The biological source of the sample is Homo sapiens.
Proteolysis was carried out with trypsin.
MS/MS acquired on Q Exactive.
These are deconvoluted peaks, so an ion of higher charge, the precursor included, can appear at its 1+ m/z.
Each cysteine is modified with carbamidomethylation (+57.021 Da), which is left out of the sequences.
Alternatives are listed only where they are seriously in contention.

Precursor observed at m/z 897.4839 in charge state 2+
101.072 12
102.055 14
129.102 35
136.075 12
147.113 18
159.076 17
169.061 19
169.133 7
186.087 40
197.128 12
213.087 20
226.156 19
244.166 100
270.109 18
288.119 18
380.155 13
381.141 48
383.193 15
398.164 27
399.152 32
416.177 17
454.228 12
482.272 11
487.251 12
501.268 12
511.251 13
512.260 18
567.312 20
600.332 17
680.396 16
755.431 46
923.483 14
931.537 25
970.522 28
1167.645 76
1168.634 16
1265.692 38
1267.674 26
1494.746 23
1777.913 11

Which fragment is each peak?
147.113 (y1) | 244.166 (y2) | 487.251 (y4) | 600.332 (y5) | 970.522 (y9) | 186.087 (b2) | 416.177 (b4) | 129.102 (y1-H2O) | 226.156 (y2-H2O) | 169.061 (b2-NH3) | 270.109 (b3-NH3) | 398.164 (b4-H2O) | 399.152 (b4-NH3) | 511.251 (b5-H2O) | 101.072 (a1) | 159.076 (int. GT) | 169.133 (int. VP-CO) | 197.128 (int. VP) | 288.119 (int. GTE) | 383.193 (int. PVGE) | 454.228 (int. LENP) | 567.312 (int. PVGEAL) | 102.055 (immonium E)

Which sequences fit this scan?
QGTEIVPVGEALLENPK (very strong)